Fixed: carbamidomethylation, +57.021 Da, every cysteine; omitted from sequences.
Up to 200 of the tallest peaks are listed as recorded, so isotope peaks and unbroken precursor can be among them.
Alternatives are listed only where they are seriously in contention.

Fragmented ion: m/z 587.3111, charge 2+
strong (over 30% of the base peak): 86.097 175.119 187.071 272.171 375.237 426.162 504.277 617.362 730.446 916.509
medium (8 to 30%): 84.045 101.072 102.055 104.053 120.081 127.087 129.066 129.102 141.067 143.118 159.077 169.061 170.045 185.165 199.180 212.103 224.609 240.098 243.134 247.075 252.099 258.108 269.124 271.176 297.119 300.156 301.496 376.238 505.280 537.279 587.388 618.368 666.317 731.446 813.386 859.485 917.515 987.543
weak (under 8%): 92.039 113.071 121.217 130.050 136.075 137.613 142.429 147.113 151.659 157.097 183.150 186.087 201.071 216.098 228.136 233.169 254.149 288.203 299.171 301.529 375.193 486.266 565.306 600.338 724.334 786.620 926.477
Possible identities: {"EGAGELLESIR": "99%"}
Elemental formula: C49H84N14O19 | Monoisotopic mass: 1172.6037 Da | Error: +3.3 ppm | Intensity explained: 67% | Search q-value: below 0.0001 | From protein: Phenylalanine--tRNA ligase beta subunit (pheT, A0ABY6I5A8) | Observed mass: 1172.608 Da
What each peak is:
617.362,y5
730.446,y6
187.071,b2
504.277,y4
86.097,imm(L/I)
175.119,y1
375.237,y3
916.509,y8
426.162,b5-H2O
258.108,b3
618.368,y5 isotope
297.119,b4-H2O
859.485,y7
240.098,b3-H2O
731.446,y6 isotope
917.515,y8 isotope
102.055,a1
300.156,int. GEL
84.045,imm(E-H2O)
169.061,b2-H2O
129.066,int. GA
159.077,a2
505.280,y4 isotope
987.543,y9
243.134,int. EL
376.238,y3 isotope
271.176,y2-NH3
101.072,int. GA-CO
186.087,int. GAG
288.203,y2
600.338,y5-NH3
486.266,y4-H2O
Further peaks fit a co-eluting peptide: MDLFEYQAR (2+, m/z 586.78): b2 247.075, y4 537.279, y5 666.317, y6 813.386, y7 926.477

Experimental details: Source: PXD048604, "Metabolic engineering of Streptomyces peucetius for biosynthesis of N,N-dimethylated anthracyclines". Sampled organism(s): Streptomyces peucetius subsp. caesius. Enzyme used for proteolysis: trypsin. MS instrument: Q Exactive HF | fragmentation: HCD.